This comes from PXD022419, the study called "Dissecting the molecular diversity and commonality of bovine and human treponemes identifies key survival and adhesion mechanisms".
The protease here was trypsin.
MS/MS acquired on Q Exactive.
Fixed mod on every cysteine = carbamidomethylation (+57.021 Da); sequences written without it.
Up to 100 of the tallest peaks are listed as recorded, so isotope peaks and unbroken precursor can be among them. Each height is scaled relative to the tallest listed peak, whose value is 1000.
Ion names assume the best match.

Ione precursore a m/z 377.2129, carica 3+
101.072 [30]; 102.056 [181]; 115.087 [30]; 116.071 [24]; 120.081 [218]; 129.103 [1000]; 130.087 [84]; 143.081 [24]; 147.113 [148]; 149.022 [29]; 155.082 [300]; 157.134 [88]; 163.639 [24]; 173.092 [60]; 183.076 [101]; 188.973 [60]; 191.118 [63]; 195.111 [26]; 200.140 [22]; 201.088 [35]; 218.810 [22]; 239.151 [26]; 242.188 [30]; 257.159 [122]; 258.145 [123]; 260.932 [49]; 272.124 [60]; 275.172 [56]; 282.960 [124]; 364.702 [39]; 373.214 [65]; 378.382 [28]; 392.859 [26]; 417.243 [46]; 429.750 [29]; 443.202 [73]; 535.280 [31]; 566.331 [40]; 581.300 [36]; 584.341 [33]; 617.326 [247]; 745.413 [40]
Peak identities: y1+ (147.113), y2+ (275.172), y4+ (417.243), y6+ (617.326), y7++ (373.214), b2+ (201.088), b3+ (272.124), b6+ (584.341), y1-H2O+ (129.103), y1-NH3+ (130.087), y2-H2O+ (257.159), y2-NH3+ (258.145), y7-NH3++ (364.702), b2-H2O+ (183.076), b6-H2O+ (566.331), a1+ (102.056), a2+ (173.092), imm Q (101.072)
Best hit: EAALKAEAAQK
Certainty: 99%
Precursor error: +2.6 ppm
Share of listed intensity explained: 63%
Bonds covered: 8 of 10
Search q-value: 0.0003
From protein: Ion-translocating oxidoreductase complex subunit E (rnfE, A0AA87NNU9)
Protein positions: 226-236
Residues the ladder does not order: E1-A2